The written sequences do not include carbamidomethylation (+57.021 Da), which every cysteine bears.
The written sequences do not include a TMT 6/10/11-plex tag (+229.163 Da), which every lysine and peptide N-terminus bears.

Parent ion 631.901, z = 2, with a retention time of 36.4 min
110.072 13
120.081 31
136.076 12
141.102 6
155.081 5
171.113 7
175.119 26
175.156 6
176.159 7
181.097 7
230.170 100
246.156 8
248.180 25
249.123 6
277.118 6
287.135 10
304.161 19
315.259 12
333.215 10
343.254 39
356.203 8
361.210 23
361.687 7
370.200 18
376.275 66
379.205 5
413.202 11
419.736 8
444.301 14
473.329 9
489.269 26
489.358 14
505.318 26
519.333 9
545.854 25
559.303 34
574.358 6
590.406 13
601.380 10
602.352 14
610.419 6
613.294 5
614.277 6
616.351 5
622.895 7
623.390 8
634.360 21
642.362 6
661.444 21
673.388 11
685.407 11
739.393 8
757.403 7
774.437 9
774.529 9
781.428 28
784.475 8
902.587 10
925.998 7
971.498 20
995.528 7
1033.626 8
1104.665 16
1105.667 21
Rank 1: MQIATLK, very strong
PTMs: only the fixed ones
Formula: C51[13C]8H105N11[15N]2O14S
Share of listed intensity explained: 37%
Identified fragments:
230.170,whole tag
333.215,a1
361.210,b1
376.275,y1
489.269,b2
489.358,y2
574.358,a3
590.406,y3
602.352,b3
622.895,parent-H2O++
623.390,parent-NH3++
661.444,y4
673.388,b4
757.403,b5-NH3
774.437,b5
774.529,y5
902.587,y6

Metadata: Organism: Oceanidesulfovibrio marinus. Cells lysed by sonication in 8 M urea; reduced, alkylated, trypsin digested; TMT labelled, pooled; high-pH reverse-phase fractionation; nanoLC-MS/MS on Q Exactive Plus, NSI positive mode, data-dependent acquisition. The proteins underwent trypsin digestion. Mass spectrometer: Q Exactive Plus. Fragmentation method: HCD.